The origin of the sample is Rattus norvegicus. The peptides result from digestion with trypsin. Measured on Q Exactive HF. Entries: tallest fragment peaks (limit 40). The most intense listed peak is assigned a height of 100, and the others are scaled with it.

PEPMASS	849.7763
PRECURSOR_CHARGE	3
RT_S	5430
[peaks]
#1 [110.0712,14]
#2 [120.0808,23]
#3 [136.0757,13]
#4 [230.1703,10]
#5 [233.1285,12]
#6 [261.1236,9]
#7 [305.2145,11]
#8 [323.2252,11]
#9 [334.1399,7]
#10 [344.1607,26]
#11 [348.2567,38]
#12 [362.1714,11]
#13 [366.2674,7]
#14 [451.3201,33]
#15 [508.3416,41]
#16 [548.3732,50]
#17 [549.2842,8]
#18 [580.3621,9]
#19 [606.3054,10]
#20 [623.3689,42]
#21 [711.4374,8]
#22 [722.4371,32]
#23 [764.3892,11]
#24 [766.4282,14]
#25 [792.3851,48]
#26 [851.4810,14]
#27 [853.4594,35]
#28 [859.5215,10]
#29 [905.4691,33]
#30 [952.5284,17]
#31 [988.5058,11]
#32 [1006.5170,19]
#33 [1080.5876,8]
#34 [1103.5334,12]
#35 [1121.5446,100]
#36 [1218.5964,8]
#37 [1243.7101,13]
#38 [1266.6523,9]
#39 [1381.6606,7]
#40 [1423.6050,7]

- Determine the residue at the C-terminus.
  The residue is lysine (K).

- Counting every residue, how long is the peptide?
  17 residues in total.

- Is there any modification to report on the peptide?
  Yes, a TMTpro tag on the N-terminus and a TMTpro tag on K17.

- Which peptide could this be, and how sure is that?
  [TMTpro]-EDGWLTDPYTLTEVDGK[TMTpro] (prob. 0.99)

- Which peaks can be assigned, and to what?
  Y immonium 136.0757, int PY-CO 233.1285, int PY 261.1236, intact tag 305.2145, int PYT-H2O 344.1607, int PYT 362.1714, y1 451.3201, y2 508.3416, b2 549.2842, b3 606.3054, y3 623.3689, y4 722.4371, a4 764.3892, b4 792.3851, y5 851.4810, b5 905.4691, y6 952.5284, b6-H2O 988.5058, b6 1006.5170, b7-H2O 1103.5334, b7 1121.5446, b8 1218.5964, b9 1381.6606

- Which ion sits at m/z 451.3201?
  The m/z 451.3201 peak is y1, meaning the last residue (K), charge 1+.

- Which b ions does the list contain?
  b2, b3, b4, b5, b6, b7, b8 and b9.

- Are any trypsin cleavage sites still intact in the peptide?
  Count: 0.